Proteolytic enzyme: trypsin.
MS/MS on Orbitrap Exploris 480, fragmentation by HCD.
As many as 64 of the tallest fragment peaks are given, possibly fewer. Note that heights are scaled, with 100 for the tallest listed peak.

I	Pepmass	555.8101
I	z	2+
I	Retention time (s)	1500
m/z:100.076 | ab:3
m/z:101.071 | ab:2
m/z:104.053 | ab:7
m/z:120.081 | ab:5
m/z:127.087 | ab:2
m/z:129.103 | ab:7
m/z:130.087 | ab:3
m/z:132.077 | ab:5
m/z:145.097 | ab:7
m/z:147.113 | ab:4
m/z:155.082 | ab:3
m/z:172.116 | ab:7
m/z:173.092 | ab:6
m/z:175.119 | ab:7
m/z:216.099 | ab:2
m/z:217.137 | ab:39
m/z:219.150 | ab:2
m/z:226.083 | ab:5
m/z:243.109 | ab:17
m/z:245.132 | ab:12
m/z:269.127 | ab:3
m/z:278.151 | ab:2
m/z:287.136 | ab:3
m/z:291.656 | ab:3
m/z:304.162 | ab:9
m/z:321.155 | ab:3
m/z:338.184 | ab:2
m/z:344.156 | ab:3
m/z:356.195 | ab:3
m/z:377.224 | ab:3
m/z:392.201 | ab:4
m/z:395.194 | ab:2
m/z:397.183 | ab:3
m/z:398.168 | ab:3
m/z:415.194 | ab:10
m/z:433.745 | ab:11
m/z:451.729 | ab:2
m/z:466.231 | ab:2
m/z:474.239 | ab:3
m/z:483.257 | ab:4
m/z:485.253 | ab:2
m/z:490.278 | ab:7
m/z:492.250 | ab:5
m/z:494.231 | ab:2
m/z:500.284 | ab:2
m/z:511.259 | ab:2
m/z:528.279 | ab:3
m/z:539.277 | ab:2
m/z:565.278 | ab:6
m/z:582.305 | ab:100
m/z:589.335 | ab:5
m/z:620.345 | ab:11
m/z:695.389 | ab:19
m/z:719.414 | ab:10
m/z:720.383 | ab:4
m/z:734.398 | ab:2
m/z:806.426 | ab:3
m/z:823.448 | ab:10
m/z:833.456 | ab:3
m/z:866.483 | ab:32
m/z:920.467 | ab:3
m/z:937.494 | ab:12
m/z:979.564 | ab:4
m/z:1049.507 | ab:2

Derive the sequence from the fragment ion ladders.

Charge 2+ and m/z 555.8101 put the neutral mass of the precursor at 1109.606 Da.

We read the y series from the C-terminus, starting from water plus a proton (19.018):
y1 147.113: +128.095 = K
y2 278.151: +131.038 = M
y3 377.224: +99.073 = V
y4 492.250: +115.026 = D
y5 620.345: +128.095 = K
y6 719.414: +99.069 = V
y7 866.483: +147.069 = F
y8 979.564: +113.081 = L/I
Last y ion to whole peptide (MH+): 131.05 = M

b ladder (N-terminus first), start = proton (1.007):
b2 245.132: +244.125 = a gap (could be F + P, or L/I + M, in either order)
b3 392.201: +147.069 = F
b? 734.398: +342.197 = a gap (could be R + W, in either order)
b? 833.456: +99.058 = V
Mass difference, last b ion to MH+ minus H2O: 259.15 = a gap (could be K + M, in either order)

With a calculated mass of 1109.598 Da, MIFVKDVMK is the matched peptide. Note that the steps do not separate L from I.

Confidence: high, 99%
Labelled peaks: 217.137 is a2, 866.483 is y7, 245.132 is b2, 620.345 is y5, 433.745 is y7++, 719.414 is y6, 104.053 is imm. M, 129.103 is y1-H2O, 492.250 is y4, 120.081 is imm. F, 147.113 is y1, 979.564 is y8, 392.201 is b3, 130.087 is y1-NH3, 833.456 is b7, 474.239 is y4-H2O, 377.224 is y3, 734.398 is b6, 278.151 is y2